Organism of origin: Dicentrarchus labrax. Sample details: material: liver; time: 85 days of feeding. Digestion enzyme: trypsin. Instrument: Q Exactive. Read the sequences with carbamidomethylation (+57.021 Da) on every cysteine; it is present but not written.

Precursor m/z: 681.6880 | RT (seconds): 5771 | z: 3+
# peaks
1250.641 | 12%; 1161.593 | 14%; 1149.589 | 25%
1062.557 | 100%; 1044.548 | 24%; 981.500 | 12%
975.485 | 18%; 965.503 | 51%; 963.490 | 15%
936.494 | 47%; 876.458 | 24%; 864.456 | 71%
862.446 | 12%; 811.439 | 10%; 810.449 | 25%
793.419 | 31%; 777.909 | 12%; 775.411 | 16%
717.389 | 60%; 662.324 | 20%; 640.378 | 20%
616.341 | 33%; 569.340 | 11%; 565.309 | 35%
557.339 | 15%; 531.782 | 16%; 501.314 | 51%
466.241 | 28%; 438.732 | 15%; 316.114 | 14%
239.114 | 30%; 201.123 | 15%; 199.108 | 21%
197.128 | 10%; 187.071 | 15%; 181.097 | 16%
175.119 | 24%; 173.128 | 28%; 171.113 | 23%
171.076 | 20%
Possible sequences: {"HTLNVDITSPTFTDVNLR": "confident, 99%"}
Calculated monoisotopic mass: 2042.0433 Da; Explained intensity: 74%; Bonds covered: 12 of 17; Source protein: Vitellogenin domain-containing protein (apobb.1, A0A8C4GX89); Protein positions: 3418-3435; Taxon: Dicentrarchus labrax
Peak labels:
int(PT-CO) 171.113
y1 175.119
int(PT-H2O) 181.097
int(PT) 199.108
b2 239.114
b8-H2O²⁺ 438.732
b4 466.241
y4 501.314
y9²⁺ 531.782
b5 565.309
y5 616.341
b6-H2O 662.324
y6 717.389
b7-H2O 775.411
b7 793.419
y7 864.456
b8-H2O 876.458
b9-H2O 963.490
y8 965.503
b9 981.500
y9-H2O 1044.548
y9 1062.557
y10 1149.589
b11-H2O 1161.593
y11 1250.641